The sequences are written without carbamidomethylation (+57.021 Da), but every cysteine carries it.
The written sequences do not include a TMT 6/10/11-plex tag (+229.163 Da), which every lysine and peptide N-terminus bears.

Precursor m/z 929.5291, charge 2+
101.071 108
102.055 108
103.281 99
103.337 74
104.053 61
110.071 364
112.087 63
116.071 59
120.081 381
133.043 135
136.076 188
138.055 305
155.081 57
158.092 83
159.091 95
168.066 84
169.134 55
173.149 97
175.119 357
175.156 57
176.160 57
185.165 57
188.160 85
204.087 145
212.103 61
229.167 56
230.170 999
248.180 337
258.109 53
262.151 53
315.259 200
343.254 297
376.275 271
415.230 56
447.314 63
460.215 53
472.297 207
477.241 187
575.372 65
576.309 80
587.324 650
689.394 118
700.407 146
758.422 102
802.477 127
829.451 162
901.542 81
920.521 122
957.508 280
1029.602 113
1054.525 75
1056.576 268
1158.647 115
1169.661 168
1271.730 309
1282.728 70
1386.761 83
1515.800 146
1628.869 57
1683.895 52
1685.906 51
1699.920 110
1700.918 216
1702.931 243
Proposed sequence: LEDIEQVILVGGSTR (confidence 99%)
PTMs: only the fixed ones; Calculated monoisotopic mass: 1857.0410 Da; Error: +1.4 ppm; Intensity explained: 56%; Taxon: Oreochromis niloticus; Residues the ladder does not order: G11-T14
Interpreted peaks:
y1: 175.119
y5: 477.241
y6: 576.309
y7: 689.394
y8: 802.477
y9: 901.542
y10: 1029.602
y11: 1158.647
y12: 1271.730
y13: 1386.761
y14: 1515.800
b1: 343.254
b2: 472.297
b3: 587.324
b4: 700.407
b5: 829.451
b6: 957.508
b7: 1056.576
b8: 1169.661
y1-17: 158.092
y5-17: 460.215
a1: 315.259
prec-18^2: 920.521
int(EQ): 258.109
immonium Q: 101.071
immonium E: 102.055
immonium R-17: 112.087
whole tag: 230.170

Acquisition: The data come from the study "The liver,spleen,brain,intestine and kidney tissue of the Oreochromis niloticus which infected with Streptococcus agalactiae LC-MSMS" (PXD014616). In terms of species, the sample is from Oreochromis niloticus niloticus. Sample details: fraction: 10. The digesting enzyme was trypsin. The measurements used Q Exactive as the mass spectrometer and HCD for fragmentation.